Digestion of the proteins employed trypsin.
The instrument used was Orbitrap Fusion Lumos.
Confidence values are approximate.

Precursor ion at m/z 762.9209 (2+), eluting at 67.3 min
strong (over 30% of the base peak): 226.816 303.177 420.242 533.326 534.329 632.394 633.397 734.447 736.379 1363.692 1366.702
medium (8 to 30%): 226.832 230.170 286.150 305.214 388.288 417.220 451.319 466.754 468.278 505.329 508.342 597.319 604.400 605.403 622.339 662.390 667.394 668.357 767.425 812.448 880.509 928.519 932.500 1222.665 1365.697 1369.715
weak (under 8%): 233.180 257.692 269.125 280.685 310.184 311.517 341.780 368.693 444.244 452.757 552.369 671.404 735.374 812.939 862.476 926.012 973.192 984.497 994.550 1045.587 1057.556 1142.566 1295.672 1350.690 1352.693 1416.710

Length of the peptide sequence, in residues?
10 residues in total.

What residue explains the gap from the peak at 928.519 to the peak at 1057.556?
A gap of 129.037 fits glutamate (E), residue mass 129.043.

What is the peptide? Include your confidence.
[TMTpro]-YEAVLNLDQR (99%)

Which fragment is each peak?
303.177 y2
420.242 y7-H2O^2
767.425 b4
305.214 intact tag
668.357 b3
1222.665 b8
928.519 y8
597.319 b2
286.150 y2-NH3
468.278 b1
880.509 b5
1057.556 y9
994.550 b6

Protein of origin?
Pilus assembly protein (Bd0115, Q6MRG9), residues 185 to 194.

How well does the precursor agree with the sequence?
Referenced to the computed m/z of 762.9207, the error is +0.3 ppm.

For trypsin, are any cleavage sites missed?
Missed cleavages: none.